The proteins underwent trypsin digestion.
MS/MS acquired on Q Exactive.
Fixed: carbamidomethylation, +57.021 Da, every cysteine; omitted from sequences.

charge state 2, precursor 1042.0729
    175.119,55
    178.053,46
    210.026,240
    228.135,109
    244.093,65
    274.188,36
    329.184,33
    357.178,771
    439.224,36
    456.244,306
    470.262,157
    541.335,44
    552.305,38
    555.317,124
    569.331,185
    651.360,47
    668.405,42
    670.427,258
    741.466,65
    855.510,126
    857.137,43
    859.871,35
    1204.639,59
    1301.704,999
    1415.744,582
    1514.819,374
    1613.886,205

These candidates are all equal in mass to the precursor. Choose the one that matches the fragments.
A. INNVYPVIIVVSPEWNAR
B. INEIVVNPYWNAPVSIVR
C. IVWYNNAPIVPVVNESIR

B. Tally of matched b and y ions: 2 for A, 16 for B and 1 for C.

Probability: 99%
Interpreted peaks: y_1 = 175.119, y_2 = 274.188, y_6 = 670.427, y_7 = 741.466, y_8 = 855.510, y_10 = 1204.639, y_11 = 1301.704, y_11^2+ = 651.360, y_12 = 1415.744, y_13 = 1514.819, y_14 = 1613.886, b_2 = 228.135, b_3 = 357.178, b_4 = 470.262, b_5 = 569.331, b_6 = 668.405, b_5-NH3 = 552.305, a_3 = 329.184, a_5 = 541.335, int(NE) = 244.093, int(NEIV) = 456.244